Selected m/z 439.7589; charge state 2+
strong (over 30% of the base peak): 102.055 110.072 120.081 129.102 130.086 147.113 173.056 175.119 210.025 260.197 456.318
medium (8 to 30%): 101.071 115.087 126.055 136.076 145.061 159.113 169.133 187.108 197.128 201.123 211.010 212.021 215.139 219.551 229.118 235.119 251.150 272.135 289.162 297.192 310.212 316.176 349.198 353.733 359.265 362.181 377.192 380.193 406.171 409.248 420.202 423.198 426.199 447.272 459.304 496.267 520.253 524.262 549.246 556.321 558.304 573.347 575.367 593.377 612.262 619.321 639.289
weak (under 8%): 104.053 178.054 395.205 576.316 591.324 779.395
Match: [Carbamyl]-ELHPVLK (good, 90%)
Monoisotopic mass: 877.5022 Da; Precursor mass error: +1.2 ppm; Matched intensity: 47%; Cleavages seen: 6 of 6; From protein: Filaggrin-2 (FLG2, Q5D862); Location: 40-46; Species: Homo sapiens; Neutral mass: 877.503 Da; Order taken from the database: none
Annotated peaks: imm H 110.072, y4 456.318, y1 147.113, imm E 102.055, y1-H2O 129.102, b1 173.056, y1-NH3 130.086, y2 260.197, b3 423.198, b5 619.321, y5 593.377, y5 2+ 297.192, a1 145.061, internal-PVL 310.212, y3 359.265, internal-LHPV 447.272, y6 2+ 353.733, b4 520.253, a5 591.324, a3 395.205

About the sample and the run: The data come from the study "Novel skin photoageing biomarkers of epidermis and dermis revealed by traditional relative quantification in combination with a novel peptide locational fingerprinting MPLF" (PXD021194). The sample was taken from Homo sapiens. Digestion enzyme: trypsin. Note that the data were acquired on Q Exactive with HCD fragmentation.